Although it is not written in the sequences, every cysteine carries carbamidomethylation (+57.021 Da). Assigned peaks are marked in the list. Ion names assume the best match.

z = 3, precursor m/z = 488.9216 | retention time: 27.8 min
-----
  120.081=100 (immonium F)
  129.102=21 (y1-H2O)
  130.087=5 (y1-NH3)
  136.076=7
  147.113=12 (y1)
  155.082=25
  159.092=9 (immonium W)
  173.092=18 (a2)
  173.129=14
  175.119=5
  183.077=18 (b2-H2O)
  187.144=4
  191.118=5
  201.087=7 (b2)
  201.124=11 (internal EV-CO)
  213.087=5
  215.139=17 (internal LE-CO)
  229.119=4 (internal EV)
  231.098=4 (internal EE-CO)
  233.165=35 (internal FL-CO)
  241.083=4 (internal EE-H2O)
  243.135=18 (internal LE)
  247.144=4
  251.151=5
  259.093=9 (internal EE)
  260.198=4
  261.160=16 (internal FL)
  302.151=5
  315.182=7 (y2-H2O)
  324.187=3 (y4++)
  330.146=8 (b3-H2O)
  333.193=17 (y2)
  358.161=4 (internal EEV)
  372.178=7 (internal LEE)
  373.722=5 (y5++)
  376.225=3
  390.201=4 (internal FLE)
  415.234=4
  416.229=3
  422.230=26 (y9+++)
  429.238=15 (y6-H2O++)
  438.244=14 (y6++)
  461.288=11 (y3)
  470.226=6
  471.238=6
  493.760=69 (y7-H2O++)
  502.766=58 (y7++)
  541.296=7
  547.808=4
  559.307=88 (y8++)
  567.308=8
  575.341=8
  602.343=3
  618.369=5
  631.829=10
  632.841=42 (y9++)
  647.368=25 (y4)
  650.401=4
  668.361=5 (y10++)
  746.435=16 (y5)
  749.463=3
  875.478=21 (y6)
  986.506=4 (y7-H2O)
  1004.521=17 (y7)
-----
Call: EAFLEEVWKWK
Probability correct: 0.99
Modified residues: none | Monoisotopic mass: 1463.7449 Da | Bond coverage: 10 of 10 | Protein match: Valine--tRNA ligase (Vars1, Q9Z1Q9) | Location: 409-419 | Observed mass: 1463.743 Da

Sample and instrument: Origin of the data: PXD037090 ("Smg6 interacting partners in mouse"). Sample origin: Mus musculus. Sample details: material: chromatoid body from testis; genotype: control (Smg6 floxed, Ngn3-Cre negative); extract: DDX4 immunoprecipitation (chromatoid body isolation). Cleaved with trypsin. Spectra were acquired by HCD fragmentation; the instrument was LTQ Orbitrap Elite.